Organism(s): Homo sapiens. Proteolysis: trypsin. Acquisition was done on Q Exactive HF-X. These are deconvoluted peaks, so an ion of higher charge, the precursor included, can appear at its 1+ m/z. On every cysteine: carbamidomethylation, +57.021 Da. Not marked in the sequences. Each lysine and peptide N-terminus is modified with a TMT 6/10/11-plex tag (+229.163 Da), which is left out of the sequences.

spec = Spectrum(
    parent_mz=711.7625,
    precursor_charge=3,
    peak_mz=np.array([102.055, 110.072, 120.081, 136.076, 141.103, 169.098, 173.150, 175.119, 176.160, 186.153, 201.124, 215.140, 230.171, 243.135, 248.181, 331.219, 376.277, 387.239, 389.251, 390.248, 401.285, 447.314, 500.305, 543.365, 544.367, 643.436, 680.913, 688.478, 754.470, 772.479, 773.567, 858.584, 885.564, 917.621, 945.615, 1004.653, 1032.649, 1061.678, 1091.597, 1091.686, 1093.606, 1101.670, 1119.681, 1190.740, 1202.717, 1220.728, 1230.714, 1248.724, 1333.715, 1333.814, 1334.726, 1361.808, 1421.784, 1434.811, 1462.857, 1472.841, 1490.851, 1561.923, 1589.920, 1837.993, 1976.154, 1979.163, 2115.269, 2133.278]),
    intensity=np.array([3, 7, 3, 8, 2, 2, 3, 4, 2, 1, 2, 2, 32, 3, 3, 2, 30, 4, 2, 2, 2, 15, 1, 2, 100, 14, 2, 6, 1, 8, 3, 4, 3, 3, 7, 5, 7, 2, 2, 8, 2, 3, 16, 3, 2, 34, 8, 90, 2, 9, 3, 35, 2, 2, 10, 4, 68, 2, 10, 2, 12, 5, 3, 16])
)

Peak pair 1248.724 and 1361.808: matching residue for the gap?
The gap equals 113.084 and corresponds to leucine or isoleucine (L/I), which has a residue mass of 113.084.

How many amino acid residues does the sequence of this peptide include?
Number of residues: 14.

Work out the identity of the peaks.
y1 376.277; y2 447.314; y3 544.367; y4 643.436; y5 772.479; y6 885.564; b1 331.219; b2 688.478; b3++ 401.285; b4 858.584; b5 945.615; b6 1032.649; b7 1119.681; b8 1248.724; b9 1361.808; b10 1490.851; b11 1589.920; y5-H2O 754.470; b7-H2O 1101.670; b8-H2O 1230.714; b10-H2O 1472.841; a3 773.567; a5 917.621; a6 1004.653; a7 1091.686; a8 1220.728; a9 1333.814; a10 1462.857; a11 1561.923; p 2133.278; internal PA-CO 141.103; internal PA 169.098; internal EI-CO 215.140; internal EI 243.135; immonium E 102.055; cleaved tag 230.171

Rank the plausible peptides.
TKLGSSSEIEVPAK
Reliability: very high
Other contenders: -